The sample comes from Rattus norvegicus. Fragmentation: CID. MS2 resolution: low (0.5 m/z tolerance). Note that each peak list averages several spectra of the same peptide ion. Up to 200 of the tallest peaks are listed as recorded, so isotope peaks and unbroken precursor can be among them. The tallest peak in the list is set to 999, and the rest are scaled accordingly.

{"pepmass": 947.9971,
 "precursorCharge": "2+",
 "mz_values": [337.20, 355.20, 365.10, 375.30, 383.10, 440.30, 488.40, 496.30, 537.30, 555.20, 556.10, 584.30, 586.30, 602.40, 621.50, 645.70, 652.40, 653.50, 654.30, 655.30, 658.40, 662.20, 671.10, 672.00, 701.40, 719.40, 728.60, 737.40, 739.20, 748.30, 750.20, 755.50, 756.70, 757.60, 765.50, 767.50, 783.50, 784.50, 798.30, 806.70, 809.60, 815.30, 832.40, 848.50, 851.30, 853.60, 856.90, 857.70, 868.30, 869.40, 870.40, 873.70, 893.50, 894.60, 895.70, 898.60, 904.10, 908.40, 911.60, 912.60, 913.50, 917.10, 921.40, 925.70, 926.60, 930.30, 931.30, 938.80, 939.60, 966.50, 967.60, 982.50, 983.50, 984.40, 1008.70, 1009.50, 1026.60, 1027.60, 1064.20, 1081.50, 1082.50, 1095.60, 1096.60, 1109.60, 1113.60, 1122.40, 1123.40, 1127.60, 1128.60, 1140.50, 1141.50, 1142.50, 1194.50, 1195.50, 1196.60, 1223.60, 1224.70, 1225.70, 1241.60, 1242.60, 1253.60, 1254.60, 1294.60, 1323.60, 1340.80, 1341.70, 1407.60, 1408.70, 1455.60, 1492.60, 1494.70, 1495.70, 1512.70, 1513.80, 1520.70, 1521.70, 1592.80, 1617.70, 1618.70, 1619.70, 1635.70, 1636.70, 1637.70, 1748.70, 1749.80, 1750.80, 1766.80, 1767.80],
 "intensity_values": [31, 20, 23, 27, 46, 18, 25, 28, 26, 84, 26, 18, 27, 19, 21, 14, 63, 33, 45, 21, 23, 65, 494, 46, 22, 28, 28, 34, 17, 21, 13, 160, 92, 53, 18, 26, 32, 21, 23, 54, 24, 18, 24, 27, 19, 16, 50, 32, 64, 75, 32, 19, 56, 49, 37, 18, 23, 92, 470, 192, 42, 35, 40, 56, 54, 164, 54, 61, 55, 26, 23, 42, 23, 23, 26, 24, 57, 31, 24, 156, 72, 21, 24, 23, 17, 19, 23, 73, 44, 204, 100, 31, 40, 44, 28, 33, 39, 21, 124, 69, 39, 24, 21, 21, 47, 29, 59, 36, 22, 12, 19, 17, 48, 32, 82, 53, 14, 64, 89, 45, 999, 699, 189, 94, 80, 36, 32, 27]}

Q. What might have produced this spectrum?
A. Q[Gln->pyro-Glu]ATVGDVNTDRPGLLDLK (0.99)

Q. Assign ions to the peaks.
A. [(355.20, "a4"), (365.10, "b4-H2O"), (375.30, "y3"), (383.10, "b4"), (488.40, "y4"), (555.20, "b6"), (556.10, "b6 13C"), (654.30, "b7"), (655.30, "b7 13C"), (658.40, "y6"), (671.10, "y12²⁺"), (737.40, "y7-H2O"), (755.50, "y7"), (869.40, "b9"), (870.40, "b9 13C"), (893.50, "y8-H2O"), (911.60, "y8"), (912.60, "y8 13C"), (984.40, "b10"), (1026.60, "y9"), (1027.60, "y9 13C"), (1109.60, "y10-H2O"), (1123.40, "b11-NH3"), (1127.60, "y10"), (1128.60, "y10 13C"), (1140.50, "b11"), (1141.50, "b11 13C"), (1223.60, "y11-H2O"), (1224.70, "y11-NH3"), (1225.70, "y11-NH3 13C"), (1241.60, "y11"), (1242.60, "y11 13C"), (1294.60, "b13"), (1340.80, "y12"), (1341.70, "y12 13C"), (1407.60, "b14"), (1408.70, "b14 13C"), (1512.70, "y14"), (1513.80, "y14 13C"), (1520.70, "b15"), (1521.70, "b15 13C"), (1617.70, "b16-H2O"), (1618.70, "b16-NH3"), (1619.70, "b16-NH3 13C"), (1635.70, "b16"), (1636.70, "b16 13C"), (1748.70, "b17"), (1749.80, "b17 13C")]

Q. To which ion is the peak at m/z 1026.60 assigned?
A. The signal at m/z 1026.60 corresponds to y9, namely the last 9 residues (DRPGLLDLK), charge 1+.

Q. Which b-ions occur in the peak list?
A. b4, b6, b7, b9, b10, b11, b13, b14, b15, b16 and b17.